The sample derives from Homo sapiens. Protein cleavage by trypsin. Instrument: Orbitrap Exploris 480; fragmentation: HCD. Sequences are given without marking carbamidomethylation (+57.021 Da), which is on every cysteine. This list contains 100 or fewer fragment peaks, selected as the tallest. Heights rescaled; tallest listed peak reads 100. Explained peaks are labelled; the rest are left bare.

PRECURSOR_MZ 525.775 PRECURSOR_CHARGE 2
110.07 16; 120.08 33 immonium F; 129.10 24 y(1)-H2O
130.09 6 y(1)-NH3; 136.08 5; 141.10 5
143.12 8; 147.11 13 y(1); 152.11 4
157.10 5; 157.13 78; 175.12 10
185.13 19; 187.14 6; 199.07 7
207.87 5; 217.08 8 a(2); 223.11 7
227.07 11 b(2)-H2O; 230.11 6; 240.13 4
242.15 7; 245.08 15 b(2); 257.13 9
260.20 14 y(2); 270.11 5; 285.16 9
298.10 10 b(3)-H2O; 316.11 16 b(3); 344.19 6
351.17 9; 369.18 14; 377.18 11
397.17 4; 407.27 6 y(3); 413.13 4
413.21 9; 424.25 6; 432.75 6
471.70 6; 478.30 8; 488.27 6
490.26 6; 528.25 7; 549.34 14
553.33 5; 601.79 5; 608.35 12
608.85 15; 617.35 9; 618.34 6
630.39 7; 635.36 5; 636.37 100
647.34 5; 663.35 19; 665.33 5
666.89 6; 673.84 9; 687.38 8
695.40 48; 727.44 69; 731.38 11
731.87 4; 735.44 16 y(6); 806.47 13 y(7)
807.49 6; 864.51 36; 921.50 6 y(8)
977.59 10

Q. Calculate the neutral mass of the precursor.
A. The neutral mass is 1049.535 Da, from (m/z − 1.00728) × 2.

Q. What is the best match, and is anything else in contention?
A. EDALQSFLK
Certainty: high

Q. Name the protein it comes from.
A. Regulator of microtubule dynamics protein 3 (RMDN3, Q96TC7), residues 400 to 408.

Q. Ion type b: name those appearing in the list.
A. b2 and b3.

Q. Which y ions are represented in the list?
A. y1, y2, y3, y6, y7 and y8.